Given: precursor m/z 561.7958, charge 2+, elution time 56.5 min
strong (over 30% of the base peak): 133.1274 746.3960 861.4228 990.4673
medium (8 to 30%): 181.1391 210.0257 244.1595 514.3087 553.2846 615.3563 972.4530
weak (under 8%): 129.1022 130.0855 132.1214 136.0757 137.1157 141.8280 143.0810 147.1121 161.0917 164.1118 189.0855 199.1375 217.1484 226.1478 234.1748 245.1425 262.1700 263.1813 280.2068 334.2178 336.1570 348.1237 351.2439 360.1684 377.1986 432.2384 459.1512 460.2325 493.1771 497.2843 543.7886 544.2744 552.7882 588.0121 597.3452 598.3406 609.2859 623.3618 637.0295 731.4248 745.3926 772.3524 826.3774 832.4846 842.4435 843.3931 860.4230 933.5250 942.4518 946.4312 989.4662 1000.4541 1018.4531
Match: K[+4.0251]EDMTYAVR[+6.0201]
Match confidence: near certain, 99%
Modified residues: a SILAC label on K1 and a heavy SILAC label on R9 | Calculated monoisotopic mass: 1121.5784 Da | Intensity explained: 77% | From protein: Serine/arginine-rich splicing factor 1 (SRSF1, Q07955) | Protein positions: 165-173 | Precursor neutral mass: 1121.577 Da
Peak identities:
Y immonium: 136.0757
y1-NH3+: 164.1118
y1+: 181.1391
a2+: 234.1748
b2-H2O+: 244.1595
b2-NH3+: 245.1425
b2+: 262.1700
y2-NH3+: 263.1813
y2+: 280.2068
y3-NH3+: 334.2178
int. TYA: 336.1570
int. DMT: 348.1237
y3+: 351.2439
b3-NH3+: 360.1684
b3+: 377.1986
y4-NH3+: 497.2843
y4+: 514.3087
prec-H2O++: 552.7882
prec-NH3++: 553.2846
y5-H2O+: 597.3452
b5+: 609.2859
y5+: 615.3563
y6+: 746.3960
b6+: 772.3524
b7+: 843.3931
y7+: 861.4228
b8+: 942.4518
y8-H2O+: 972.4530
y8+: 990.4673

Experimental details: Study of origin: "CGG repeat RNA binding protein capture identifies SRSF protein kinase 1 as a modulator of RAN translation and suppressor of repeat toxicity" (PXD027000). Sample origin: Homo sapiens. Triplex SILAC HEK293T, PP7-tagged RNA baits captured with PCP-3xFLAG on M2 FLAG beads; on-bead DTT reduction and trypsin digestion; 50 cm PepMap C18 nano-LC, 180 min gradient; Orbitrap Fusion. Conditions of this sample: strain: HEK293T; material: cells; extract: FLAG pull-down of PP7-tagged RNA. The protease used was trypsin. The measurements used Orbitrap Fusion as the mass spectrometer and HCD for fragmentation.